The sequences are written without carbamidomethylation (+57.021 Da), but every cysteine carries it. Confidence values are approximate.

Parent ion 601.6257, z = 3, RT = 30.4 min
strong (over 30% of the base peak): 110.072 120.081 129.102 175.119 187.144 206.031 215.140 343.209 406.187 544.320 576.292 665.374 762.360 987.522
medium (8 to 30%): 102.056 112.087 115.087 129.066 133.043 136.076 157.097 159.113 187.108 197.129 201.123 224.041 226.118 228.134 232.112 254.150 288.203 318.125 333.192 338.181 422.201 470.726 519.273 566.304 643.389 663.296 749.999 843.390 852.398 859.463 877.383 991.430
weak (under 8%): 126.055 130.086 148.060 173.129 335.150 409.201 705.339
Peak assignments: {"y1 +R": 175.12, "y2 +C": 335.15, "y3 +A": 406.19, "y4 +L": 519.27, "y5 +G": 576.29, "y6 +E": 705.34, "y7 +G": 762.36, "y8 +D": 877.38, "y9 +N": 991.43, "y15(2+)": 852.40, "b2 +VS": 187.11, "b3 +R": 343.21, "b6 +PPQ": 665.37, "b6(2+)": 333.19, "y2-17": 318.13, "y15-18(2+)": 843.39, "a2": 159.11, "internal PQ": 226.12, "Imm-E": 102.06, "Imm-R-17": 112.09, "Imm-F": 120.08, "Imm-C(cam)": 133.04}
Peptide call: VSRPPQFNDGEGLACR
How sure: firm
Runners-up: n/a
Mods: only the fixed ones
Elemental formula: C75H119N25O25S
Theoretical neutral mass: 1801.8530 Da
Matched intensity: 52%
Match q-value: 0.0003
Observed mass: 1801.855 Da
Residues whose order the peaks leave open: P4-Q6

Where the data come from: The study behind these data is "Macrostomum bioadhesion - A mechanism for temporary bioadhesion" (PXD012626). The sample comes from Macrostomum lignano. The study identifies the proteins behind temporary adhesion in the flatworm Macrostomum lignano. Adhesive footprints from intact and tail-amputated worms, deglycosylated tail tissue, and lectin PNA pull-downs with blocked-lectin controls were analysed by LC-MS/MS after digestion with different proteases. Recorded for this sample: strain: DV1; material: tail tissue; extract: deglycosylated. Digested with trypsin. For these measurements the instrument was Q Exactive and fragmentation was done by HCD.